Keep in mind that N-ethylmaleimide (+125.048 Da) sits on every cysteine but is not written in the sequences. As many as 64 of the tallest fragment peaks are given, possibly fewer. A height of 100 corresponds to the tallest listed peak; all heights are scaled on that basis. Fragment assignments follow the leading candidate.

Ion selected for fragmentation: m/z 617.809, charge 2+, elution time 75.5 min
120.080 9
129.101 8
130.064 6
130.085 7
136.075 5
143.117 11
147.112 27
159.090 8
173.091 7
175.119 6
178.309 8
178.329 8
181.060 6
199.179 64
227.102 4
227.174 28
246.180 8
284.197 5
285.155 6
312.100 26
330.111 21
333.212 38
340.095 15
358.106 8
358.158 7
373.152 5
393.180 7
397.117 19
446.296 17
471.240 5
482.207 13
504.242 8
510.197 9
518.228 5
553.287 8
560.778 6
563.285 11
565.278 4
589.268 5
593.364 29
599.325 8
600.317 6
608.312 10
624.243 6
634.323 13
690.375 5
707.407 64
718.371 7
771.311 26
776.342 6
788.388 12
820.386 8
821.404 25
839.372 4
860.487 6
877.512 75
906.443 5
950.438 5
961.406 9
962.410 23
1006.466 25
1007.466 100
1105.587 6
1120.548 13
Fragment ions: 147.112 y(1), 246.180 y(2), 333.212 y(3), 446.296 y(4), 593.364 y(5), 707.407 y(6), 877.512 y(8), 553.287 y(9)++, 358.106 b(2), 129.101 y(1)-H2O, 130.085 y(1)-NH3, 690.375 y(6)-NH3, 860.487 y(8)-NH3, 340.095 b(2)-H2O, 397.117 b(3)-H2O, 510.197 b(4)-H2O, 624.243 b(5)-H2O, 771.311 b(6)-H2O, 330.111 a(2), 285.155 int GLN, 120.080 imm(F)
Assignment: ECGLNFISVK [0.99]
Modifications: only the fixed ones
Calculated monoisotopic mass: 1233.6064 Da
Explained intensity: 43%
Order taken from the database: G3-L4

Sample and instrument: Species in the dataset: Yarrowia lipolytica and Rhodotorula toruloides. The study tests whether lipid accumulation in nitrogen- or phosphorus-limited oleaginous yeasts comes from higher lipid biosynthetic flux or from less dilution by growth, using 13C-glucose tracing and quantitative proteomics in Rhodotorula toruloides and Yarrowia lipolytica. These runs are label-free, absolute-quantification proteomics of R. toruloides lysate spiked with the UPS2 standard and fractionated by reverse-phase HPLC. The sample: strain: IFO0880; material: cells; method: label-free data-dependent acquisition, Orbitrap Fusion Lumos. The digesting enzyme was trypsin. MS2 fragmentation method: HCD.